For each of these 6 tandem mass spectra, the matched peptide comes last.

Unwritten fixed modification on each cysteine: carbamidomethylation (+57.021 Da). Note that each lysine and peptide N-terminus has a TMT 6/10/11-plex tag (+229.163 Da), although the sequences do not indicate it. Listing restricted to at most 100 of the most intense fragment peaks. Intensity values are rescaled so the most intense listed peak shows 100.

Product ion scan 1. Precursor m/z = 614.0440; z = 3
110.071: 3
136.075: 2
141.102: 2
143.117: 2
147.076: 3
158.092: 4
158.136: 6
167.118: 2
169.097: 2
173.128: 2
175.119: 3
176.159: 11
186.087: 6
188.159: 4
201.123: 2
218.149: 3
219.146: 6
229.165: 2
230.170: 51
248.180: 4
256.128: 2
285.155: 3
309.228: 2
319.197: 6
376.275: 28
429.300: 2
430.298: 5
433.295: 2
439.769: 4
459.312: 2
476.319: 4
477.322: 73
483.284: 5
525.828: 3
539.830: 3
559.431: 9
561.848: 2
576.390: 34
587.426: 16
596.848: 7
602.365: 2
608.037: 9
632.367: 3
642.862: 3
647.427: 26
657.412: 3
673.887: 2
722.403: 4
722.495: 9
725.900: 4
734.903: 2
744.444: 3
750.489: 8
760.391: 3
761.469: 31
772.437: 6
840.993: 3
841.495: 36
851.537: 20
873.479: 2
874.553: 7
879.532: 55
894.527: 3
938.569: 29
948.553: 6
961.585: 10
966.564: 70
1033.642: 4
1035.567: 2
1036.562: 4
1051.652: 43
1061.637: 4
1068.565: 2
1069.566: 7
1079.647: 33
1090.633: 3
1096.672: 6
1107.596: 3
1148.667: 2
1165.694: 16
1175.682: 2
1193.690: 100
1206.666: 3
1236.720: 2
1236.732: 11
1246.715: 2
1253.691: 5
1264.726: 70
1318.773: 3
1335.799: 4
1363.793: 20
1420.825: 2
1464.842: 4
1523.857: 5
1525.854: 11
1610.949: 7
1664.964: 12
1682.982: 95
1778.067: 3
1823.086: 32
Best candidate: KYESINAVTK - high
PTMs: only the fixed ones
Chemical formula: C75[13C]12H145N16[15N]3O23
Mass error: +1.5 ppm
Backbone bonds with an ion: 9 of 9
From protein: Actin-related protein 3 (NEMVEDRAFT_v1g165941, A7S3B3)
Fragment ions: imm(Y) = 136.075 | int(NA-CO) = 158.092 | int(SI-CO) = 173.128 | int(NA) = 186.087 | int(SI) = 201.123 | intact tag = 230.170 | int(NAV) = 285.155 | y1 = 376.275 | y2-H2O = 459.312 | y2 = 477.322 | a1 = 559.431 | y3 = 576.390 | b1 = 587.426 | prec-H2O^3 = 608.037 | y4 = 647.427 | b8-NH3^2 = 673.887 | a2 = 722.495 | y5-NH3 = 744.444 | b2 = 750.489 | y5 = 761.469 | a3 = 851.537 | y6 = 874.553 | b3 = 879.532 | a4 = 938.569 | b4-H2O = 948.553 | y7 = 961.585 | b4 = 966.564 | a5 = 1051.652 | b5-H2O = 1061.637 | b5 = 1079.647 | y8 = 1090.633 | a6 = 1165.694 | b6-H2O = 1175.682 | b6 = 1193.690 | a7 = 1236.732 | b7-H2O = 1246.715 | y9 = 1253.691 | b7 = 1264.726 | a8 = 1335.799 | b8 = 1363.793 | b9 = 1464.842

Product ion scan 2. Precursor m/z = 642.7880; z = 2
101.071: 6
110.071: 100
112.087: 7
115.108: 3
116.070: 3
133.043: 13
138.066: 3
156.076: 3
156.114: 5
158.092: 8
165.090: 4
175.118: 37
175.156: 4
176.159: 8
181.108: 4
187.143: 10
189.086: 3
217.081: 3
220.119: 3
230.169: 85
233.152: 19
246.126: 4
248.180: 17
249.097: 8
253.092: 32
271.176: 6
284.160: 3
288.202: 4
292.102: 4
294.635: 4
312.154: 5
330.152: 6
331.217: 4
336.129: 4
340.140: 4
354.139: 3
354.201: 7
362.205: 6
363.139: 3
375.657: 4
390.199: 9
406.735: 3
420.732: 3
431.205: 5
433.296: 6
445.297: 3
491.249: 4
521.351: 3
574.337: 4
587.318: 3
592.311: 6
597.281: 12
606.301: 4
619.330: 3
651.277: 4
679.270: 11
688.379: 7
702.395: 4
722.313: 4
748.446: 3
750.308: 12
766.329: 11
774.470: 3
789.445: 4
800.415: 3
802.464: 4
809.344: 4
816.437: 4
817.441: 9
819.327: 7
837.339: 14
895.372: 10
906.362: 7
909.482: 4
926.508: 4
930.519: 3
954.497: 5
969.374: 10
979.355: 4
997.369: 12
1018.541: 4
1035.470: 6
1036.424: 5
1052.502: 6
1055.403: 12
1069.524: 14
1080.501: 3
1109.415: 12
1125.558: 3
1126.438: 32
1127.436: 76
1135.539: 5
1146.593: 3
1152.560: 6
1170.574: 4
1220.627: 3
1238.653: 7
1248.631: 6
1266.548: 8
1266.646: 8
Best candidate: CECASCLR - high
PTMs: only the fixed ones
Chemical formula: C46[13C]4H86N15[15N]O17S3
Mass error: -0.7 ppm
Backbone bonds with an ion: 7 of 7
Fragment ions: imm(R-NH3) = 112.087 | imm(C(cam)) = 133.043 | y1-NH3 = 158.092 | y1 = 175.118 | intact tag = 230.169 | y2-NH3 = 271.176 | y2 = 288.202 | a1 = 362.205 | b1 = 390.199 | y3-NH3 = 431.205 | a2 = 491.249 | y5 = 606.301 | a3 = 651.277 | b3 = 679.270 | a4 = 722.313 | b4 = 750.308 | y6 = 766.329 | a5 = 809.344 | b5-H2O = 819.327 | b5 = 837.339 | y7 = 895.372 | a6 = 969.374 | b6-H2O = 979.355 | b6 = 997.369

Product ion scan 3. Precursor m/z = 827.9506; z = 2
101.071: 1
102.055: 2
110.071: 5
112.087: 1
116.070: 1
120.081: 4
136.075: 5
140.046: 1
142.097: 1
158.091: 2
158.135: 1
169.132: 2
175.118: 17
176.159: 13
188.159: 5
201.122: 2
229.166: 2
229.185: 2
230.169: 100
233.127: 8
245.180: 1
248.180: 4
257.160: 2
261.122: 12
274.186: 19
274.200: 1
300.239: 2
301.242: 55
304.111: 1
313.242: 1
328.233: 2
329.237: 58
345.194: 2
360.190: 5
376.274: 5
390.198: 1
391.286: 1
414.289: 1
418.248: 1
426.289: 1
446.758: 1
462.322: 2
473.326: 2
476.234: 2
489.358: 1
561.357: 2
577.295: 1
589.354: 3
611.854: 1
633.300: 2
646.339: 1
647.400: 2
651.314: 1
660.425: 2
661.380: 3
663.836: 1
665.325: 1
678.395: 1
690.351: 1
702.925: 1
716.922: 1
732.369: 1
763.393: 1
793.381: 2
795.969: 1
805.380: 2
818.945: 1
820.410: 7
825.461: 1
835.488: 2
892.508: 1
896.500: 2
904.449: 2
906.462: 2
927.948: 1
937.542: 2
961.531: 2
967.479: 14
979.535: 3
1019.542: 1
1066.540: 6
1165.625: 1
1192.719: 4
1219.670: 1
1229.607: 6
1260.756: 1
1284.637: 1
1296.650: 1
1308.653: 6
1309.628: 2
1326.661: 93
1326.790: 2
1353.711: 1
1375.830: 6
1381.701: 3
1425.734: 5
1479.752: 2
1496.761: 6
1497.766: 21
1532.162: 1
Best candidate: VPYVFGSVSSEVR - high
PTMs: only the fixed ones
Chemical formula: C73[13C]4H120N17[15N]O22
Mass error: -3.8 ppm
Backbone bonds with an ion: 11 of 12
From protein: Metalloendopeptidase (NEMVEDRAFT_v1g140744, A7T0S0)
Fragment ions: imm(E) = 102.055 | imm(R-NH3) = 112.087 | imm(F) = 120.081 | imm(Y) = 136.075 | y1-NH3 = 158.091 | y1 = 175.118 | intact tag = 230.169 | int(PY-CO) = 233.127 | y2-NH3 = 257.160 | int(PY) = 261.122 | y2 = 274.186 | a1 = 301.242 | int(SSE) = 304.111 | b1 = 329.237 | int(PYV) = 360.190 | b2 = 426.289 | a3 = 561.357 | y5 = 577.295 | b3 = 589.354 | int(PYVFGS) = 651.314 | y12^2 = 663.836 | y7 = 763.393 | prec-H2O^2 = 818.945 | y8 = 820.410 | b5 = 835.488 | b6 = 892.508 | b7-H2O = 961.531 | y9 = 967.479 | b7 = 979.535 | y10 = 1066.540 | b9 = 1165.625 | y11 = 1229.607 | y12-H2O = 1308.653 | y12-NH3 = 1309.628 | y12 = 1326.661 | a11 = 1353.711 | b11 = 1381.701

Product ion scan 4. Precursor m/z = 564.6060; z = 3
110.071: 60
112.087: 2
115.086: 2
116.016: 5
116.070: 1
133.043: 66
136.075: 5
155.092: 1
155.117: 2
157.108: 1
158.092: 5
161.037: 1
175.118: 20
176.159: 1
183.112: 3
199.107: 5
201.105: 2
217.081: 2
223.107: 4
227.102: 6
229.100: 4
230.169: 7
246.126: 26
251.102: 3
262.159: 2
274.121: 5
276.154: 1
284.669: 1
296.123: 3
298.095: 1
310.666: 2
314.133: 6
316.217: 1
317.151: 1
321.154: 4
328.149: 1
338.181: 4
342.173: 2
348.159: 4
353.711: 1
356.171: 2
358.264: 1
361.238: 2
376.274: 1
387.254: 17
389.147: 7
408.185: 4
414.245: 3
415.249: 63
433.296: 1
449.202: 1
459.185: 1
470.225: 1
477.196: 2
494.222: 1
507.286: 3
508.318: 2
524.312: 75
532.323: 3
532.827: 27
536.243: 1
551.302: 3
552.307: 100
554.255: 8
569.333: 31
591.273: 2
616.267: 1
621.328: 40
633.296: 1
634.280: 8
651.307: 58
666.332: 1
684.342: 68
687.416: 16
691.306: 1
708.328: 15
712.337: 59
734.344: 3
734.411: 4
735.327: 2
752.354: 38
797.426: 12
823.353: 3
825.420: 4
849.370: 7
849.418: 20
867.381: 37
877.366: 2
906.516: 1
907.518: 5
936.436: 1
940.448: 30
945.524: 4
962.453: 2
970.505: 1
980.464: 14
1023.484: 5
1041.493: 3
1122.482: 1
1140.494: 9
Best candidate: NAHCIDTPESYR - high
PTMs: only the fixed ones
Chemical formula: C68[13C]4H111N20[15N]O24S
Mass error: +1.5 ppm
Backbone bonds with an ion: 9 of 11
From protein: Uncharacterized protein (NEMVEDRAFT_v1g238064, A7RGF1)
Fragment ions: imm(H) = 110.071 | imm(R-NH3) = 112.087 | imm(C(cam)) = 133.043 | imm(Y) = 136.075 | y1-H2O = 157.108 | y1-NH3 = 158.092 | y1 = 175.118 | int(TP) = 199.107 | int(DT) = 217.081 | int(SY-CO) = 223.107 | int(PE) = 227.102 | intact tag = 230.169 | int(CI-CO) = 246.126 | int(SY) = 251.102 | int(CI) = 274.121 | int(DTP-H2O) = 296.123 | int(HC) = 298.095 | int(DTP) = 314.133 | a1 = 316.217 | y5-H2O^2 = 317.151 | y2-NH3 = 321.154 | int(TPE) = 328.149 | y2 = 338.181 | b4-NH3^2 = 348.159 | a2 = 387.254 | int(CID) = 389.147 | y3-NH3 = 408.185 | b2 = 415.249 | int(PESY) = 477.196 | a3 = 524.312 | y4-H2O = 536.243 | b3 = 552.307 | y4 = 554.255 | y5-H2O = 633.296 | y5-NH3 = 634.280 | y5 = 651.307 | a4 = 684.342 | b4 = 712.337 | y6-H2O = 734.344 | y6-NH3 = 735.327 | y6 = 752.354 | a5 = 797.426 | b5 = 825.420 | y7-H2O = 849.370 | y7 = 867.381 | b6 = 940.448 | y8-H2O = 962.453 | y8 = 980.464 | b7-H2O = 1023.484 | b7 = 1041.493 | y9-H2O = 1122.482 | y9 = 1140.494

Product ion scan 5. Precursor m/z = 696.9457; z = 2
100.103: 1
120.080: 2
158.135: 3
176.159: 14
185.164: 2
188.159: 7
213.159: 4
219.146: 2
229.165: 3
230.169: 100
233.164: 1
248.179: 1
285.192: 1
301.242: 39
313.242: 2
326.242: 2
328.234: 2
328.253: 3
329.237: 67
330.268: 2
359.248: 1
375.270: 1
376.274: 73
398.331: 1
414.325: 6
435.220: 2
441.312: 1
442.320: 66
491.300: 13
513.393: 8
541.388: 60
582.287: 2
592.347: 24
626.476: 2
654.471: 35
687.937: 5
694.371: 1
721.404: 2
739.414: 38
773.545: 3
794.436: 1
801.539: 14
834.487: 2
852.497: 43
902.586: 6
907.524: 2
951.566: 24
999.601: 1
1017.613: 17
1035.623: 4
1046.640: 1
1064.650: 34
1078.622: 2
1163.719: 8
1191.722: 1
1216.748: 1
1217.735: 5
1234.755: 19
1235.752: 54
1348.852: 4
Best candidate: VLVLFTDK - high
PTMs: only the fixed ones
Chemical formula: C61[13C]8H115N11[15N]2O16
Mass error: -1.8 ppm
Backbone bonds with an ion: 7 of 7
From protein: VWFA domain-containing protein (NEMVEDRAFT_v1g207953, A7S7E3)
Fragment ions: imm(F) = 120.080 | int(LV-CO) = 185.164 | int(LV) = 213.159 | intact tag = 230.169 | a1 = 301.242 | int(LVL) = 326.242 | b1 = 329.237 | y1-NH3 = 359.248 | y1 = 376.274 | a2 = 414.325 | b2 = 442.320 | y2 = 491.300 | a3 = 513.393 | b3 = 541.388 | y3 = 592.347 | a4 = 626.476 | b4 = 654.471 | prec-H2O^2 = 687.937 | y4-H2O = 721.404 | y4 = 739.414 | a5 = 773.545 | b5 = 801.539 | y5-H2O = 834.487 | y5 = 852.497 | b6 = 902.586 | y6 = 951.566 | b7-H2O = 999.601 | b7 = 1017.613 | y7-H2O = 1046.640 | y7 = 1064.650

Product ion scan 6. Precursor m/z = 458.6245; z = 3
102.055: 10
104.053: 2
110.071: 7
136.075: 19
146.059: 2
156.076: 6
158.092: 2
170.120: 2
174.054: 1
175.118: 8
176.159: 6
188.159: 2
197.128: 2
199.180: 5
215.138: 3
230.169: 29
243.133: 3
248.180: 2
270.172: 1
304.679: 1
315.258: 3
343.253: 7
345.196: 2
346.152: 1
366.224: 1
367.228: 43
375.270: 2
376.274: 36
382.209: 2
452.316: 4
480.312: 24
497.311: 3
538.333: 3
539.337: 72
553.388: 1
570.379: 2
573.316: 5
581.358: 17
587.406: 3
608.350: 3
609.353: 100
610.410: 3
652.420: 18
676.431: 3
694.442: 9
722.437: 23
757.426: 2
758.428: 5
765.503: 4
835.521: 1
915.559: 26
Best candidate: HLEIIYK - high
PTMs: only the fixed ones
Chemical formula: C60[13C]8H110N12[15N]2O15
Mass error: +2.4 ppm
Backbone bonds with an ion: 6 of 6
From protein: Importin N-terminal domain-containing protein (NEMVEDRAFT_v1g177781, A7RH01)
Fragment ions: imm(E) = 102.055 | imm(H) = 110.071 | imm(Y) = 136.075 | int(LE-CO) = 215.138 | intact tag = 230.169 | int(LE) = 243.133 | y2^2 = 270.172 | b1 = 367.228 | y1 = 376.274 | a2 = 452.316 | b2 = 480.312 | y2 = 539.337 | a3 = 581.358 | b3 = 609.353 | y3 = 652.420 | a4 = 694.442 | b4 = 722.437 | y4 = 765.503 | b5 = 835.521

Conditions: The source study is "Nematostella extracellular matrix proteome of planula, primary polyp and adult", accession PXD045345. Sample: Nematostella vectensis. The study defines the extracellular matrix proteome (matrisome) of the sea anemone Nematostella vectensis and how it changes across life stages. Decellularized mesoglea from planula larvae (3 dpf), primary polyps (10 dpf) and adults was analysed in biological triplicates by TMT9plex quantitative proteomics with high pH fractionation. Digested with trypsin. Measured on Q Exactive.